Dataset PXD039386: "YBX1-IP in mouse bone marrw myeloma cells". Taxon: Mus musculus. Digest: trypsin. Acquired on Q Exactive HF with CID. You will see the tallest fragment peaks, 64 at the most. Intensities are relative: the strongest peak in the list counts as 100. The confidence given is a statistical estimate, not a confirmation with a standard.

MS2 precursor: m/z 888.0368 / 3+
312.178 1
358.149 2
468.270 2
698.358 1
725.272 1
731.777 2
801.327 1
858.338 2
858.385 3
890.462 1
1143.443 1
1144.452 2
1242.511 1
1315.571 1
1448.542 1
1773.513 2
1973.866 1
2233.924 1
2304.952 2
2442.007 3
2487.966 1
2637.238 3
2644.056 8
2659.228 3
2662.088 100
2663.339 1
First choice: GYHANEEGSEC[Propionamide]VDVNEC[Carbamidomethyl]ETGVHR
Match confidence: 70%
Precursor neutral mass: 2661.089 Da
Peak labels: y2 (312.178) | y4 (468.270) | y6 (698.358) | y7 (858.385) | y11 (1315.571) | y19 (2233.924) | y20 (2304.952) | y21 (2442.007) | b3 (358.149) | b7 (801.327) | b8 (858.338) | b13++ (731.777) | b22 (2487.966) | y20-NH3++ (1144.452) | prec (2662.088)